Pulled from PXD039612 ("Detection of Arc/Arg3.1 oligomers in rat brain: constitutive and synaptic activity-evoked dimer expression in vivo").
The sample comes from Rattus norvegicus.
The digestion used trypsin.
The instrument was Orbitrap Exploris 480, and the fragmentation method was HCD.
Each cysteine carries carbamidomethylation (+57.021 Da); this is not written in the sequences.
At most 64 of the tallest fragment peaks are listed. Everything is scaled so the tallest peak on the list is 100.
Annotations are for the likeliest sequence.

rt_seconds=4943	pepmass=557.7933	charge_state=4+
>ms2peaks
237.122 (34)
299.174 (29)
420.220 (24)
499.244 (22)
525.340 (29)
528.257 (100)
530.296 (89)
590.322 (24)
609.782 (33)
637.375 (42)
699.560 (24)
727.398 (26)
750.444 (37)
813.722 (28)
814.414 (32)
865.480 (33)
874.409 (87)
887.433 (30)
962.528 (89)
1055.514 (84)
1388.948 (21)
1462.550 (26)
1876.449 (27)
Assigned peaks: y3 = 420.220, y5 = 590.322, y6 = 727.398, y7 = 887.433, y9 = 1055.514, y9++ = 528.257, y10++ = 609.782, b5 = 525.340
Best match: ILQGLVEGVTYPACHGIWSK [90%]
Molecular formula: C102H158N26O28S
Theoretical neutral mass: 2227.1460 Da
Precursor mass error: -0.8 ppm
Backbone bonds with an ion: 7 of 19
Precursor neutral mass: 2227.144 Da